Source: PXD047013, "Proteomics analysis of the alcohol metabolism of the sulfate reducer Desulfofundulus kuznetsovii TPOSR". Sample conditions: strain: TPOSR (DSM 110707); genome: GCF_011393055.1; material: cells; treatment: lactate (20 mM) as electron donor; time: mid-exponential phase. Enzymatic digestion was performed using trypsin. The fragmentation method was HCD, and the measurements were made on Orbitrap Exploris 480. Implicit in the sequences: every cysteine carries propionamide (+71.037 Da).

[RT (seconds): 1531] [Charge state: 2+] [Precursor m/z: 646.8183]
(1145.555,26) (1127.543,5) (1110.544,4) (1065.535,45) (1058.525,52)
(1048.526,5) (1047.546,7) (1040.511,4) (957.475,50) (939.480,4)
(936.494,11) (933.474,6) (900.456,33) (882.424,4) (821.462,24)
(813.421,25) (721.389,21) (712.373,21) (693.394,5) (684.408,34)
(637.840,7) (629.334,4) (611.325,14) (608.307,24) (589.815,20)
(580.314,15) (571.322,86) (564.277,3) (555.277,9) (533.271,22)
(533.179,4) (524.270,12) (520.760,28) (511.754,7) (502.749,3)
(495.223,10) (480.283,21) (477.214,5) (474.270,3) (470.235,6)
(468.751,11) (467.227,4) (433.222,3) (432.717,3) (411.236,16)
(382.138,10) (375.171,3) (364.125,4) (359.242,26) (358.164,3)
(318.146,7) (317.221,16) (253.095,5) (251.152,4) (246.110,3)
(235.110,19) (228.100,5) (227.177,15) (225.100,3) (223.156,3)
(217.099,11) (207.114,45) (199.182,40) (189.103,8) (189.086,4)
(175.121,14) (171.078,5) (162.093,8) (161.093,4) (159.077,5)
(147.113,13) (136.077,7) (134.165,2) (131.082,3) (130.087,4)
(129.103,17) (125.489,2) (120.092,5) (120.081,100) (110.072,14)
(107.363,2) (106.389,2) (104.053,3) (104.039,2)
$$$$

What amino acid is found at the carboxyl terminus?
K = lysine.

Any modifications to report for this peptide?
The answer is no.

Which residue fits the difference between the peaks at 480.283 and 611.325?
Spacing 131.042 -> methionine (M), residue mass 131.040.

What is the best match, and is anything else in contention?
1) FSTGSTTMYGLK (prob. 0.99)

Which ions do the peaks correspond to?
147.113  y1 +K
317.221  y3 +GL
480.283  y4 +Y
611.325  y5 +M
712.373  y6 +T
813.421  y7 +T
900.456  y8 +S
957.475  y9 +G
1058.525  y10 +T
1145.555  y11 +S
235.110  b2 +FS
129.103  y1-18
130.087  y1-17
470.235  y9-18(2+)
1040.511  y10-18
520.760  y10-18(2+)
1127.543  y11-18
564.277  y11-18(2+)
217.099  b2-18
318.146  b3-18
375.171  b4-18
207.114  a2
131.082  internal-TG-28
159.077  internal-TG
161.093  internal-ST-28
171.078  internal-ST-18
189.086  internal-ST
228.100  internal-STG-18
246.110  internal-STG
104.053  Imm-M
120.081  Imm-F
136.077  Imm-Y

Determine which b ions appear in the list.
b2.

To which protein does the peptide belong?
Sulfite reductase (GFC01_10415, A0A6N7IRE7, Desulfofundulus thermobenzoicus), residues 57 to 68 (shared; other genes: 1).